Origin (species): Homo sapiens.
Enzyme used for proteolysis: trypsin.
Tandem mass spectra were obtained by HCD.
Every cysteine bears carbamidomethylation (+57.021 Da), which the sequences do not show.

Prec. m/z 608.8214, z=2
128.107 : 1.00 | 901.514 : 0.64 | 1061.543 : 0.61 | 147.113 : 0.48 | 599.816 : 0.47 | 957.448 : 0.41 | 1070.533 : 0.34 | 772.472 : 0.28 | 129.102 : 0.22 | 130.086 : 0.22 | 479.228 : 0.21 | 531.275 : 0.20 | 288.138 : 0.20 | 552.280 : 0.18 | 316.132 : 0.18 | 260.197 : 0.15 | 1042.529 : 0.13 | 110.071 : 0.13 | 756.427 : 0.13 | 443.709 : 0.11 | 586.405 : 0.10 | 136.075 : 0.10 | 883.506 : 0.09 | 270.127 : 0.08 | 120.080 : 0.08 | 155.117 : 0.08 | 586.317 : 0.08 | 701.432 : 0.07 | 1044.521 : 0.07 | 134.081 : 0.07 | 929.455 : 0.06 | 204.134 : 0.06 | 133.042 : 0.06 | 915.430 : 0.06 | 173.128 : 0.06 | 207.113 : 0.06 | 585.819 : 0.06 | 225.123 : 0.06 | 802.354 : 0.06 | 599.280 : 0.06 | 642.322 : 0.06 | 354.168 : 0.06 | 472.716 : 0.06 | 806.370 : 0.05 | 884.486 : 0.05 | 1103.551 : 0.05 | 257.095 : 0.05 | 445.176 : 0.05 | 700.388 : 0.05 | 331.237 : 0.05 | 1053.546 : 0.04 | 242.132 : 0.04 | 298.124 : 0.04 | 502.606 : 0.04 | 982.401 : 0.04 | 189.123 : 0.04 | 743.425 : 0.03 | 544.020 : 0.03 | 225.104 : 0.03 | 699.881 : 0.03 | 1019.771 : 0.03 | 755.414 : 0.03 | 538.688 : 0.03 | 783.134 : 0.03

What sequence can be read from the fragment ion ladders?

The precursor appears at m/z 608.8214 with charge 2+; its neutral mass is 1215.628 Da.

y series | from C-terminus | start H2O + H+ (19.018):
y1 147.113: +128.095 = K
y2 260.197: +113.084 = L/I
y3 331.237: +71.040 = A
y5 586.405: +255.168 = tentatively R + V, order unknown
y6 701.432: +115.027 = D
y7 772.472: +71.040 = A
y8 901.514: +129.042 = E
y9 1061.543: +160.029 = C(+57.02)
From the last y ion to the whole peptide (MH+): 155.09 = L/I with the terminal +42.01

Starting from a proton (1.007), the b series reads from the N-terminus:
b2 316.132: +315.125 = tentatively E + W, order unknown
b3 445.176: +129.044 = E
b ion 957.448: +512.272 = an unassigned stretch
b ion 1070.533: +113.085 = L/I
Gap between the last b ion and the whole peptide (MH+, less water): 128.09 = K

Result: [Acetyl]-LCEAD<255.168>ALK, incomplete where a mass is shown. Mass does not tell L from I, so L stands for either.

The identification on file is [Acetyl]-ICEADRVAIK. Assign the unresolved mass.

255.168 Da is RV, whose residues add up to 255.170.
Calculated mass 1215.628 Da; observed 1215.628 Da.

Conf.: 0.99
Assigned peaks: 128.11 [a1] | 129.10 [y1-H2O] | 130.09 [y1-NH3] | 133.04 [C(cam) immonium] | 147.11 [y1] | 260.20 [y2] | 288.14 [a2] | 298.12 [b2-H2O] | 316.13 [b2] | 331.24 [y3] | 443.71 [b7²⁺] | 445.18 [b3] | 479.23 [b8²⁺] | 531.28 [y9²⁺] | 586.41 [y5] | 599.82 [precursor-H2O²⁺] | 701.43 [y6] | 772.47 [y7] | 883.51 [y8-H2O] | 884.49 [y8-NH3] | 901.51 [y8] | 929.46 [a8] | 957.45 [b8] | 1044.52 [y9-NH3] | 1061.54 [y9] | 1070.53 [b9]